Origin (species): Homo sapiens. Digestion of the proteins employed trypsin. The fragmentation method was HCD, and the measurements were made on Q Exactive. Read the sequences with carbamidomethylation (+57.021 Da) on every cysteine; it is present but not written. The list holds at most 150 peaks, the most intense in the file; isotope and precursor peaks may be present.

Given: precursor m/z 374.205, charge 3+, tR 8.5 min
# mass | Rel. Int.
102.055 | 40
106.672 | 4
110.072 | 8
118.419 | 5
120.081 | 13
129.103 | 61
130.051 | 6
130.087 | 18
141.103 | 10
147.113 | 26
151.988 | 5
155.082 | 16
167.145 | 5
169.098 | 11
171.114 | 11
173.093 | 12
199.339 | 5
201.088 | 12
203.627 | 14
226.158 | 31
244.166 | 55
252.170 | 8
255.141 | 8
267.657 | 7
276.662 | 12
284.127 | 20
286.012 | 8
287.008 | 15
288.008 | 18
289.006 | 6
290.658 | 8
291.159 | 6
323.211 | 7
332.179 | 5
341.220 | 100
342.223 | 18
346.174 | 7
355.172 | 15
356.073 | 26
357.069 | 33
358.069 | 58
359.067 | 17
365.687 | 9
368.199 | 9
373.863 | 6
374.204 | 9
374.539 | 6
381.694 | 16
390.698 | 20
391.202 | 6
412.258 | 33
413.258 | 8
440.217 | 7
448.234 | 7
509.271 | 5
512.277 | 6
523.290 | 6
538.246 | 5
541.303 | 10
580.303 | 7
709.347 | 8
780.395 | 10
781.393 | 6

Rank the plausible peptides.
1. PKPGEAEAPPK (confidence 99%)

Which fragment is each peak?
341.220 y3, 129.103 y1-H2O, 244.166 y2, 102.055 imm(E), 412.258 y4, 226.158 b2, 147.113 y1, 390.698 b8²⁺, 284.127 PGE internal, 342.223 y3 M+1, 130.087 y1-NH3, 155.082 PG internal, 381.694 b8-H2O²⁺, 355.172 b7²⁺, 173.093 EA-CO internal, 201.088 EA internal, 169.098 AP internal, 171.114 y3²⁺, 780.395 b8, 541.303 y5, 141.103 AP-CO internal, 368.199 precursor-H2O³⁺, 374.204 precursor³⁺, 709.347 b7, 413.258 y4 M+1, 255.141 b5²⁺, 290.658 b6²⁺, 323.211 b3, 448.234 y9²⁺, 346.174 b7-H2O²⁺, 580.303 b6, 374.539 precursor³⁺ M+1, 512.277 y10²⁺, 523.290 y5-H2O, 781.393 b8 M+1, 391.202 b8²⁺ M+1, 509.271 b5

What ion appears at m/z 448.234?
The ion at m/z 448.234 is y9²⁺, corresponding to the last 9 residues (PGEAEAPPK), charge 2+.

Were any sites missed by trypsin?
Missed sites: 0.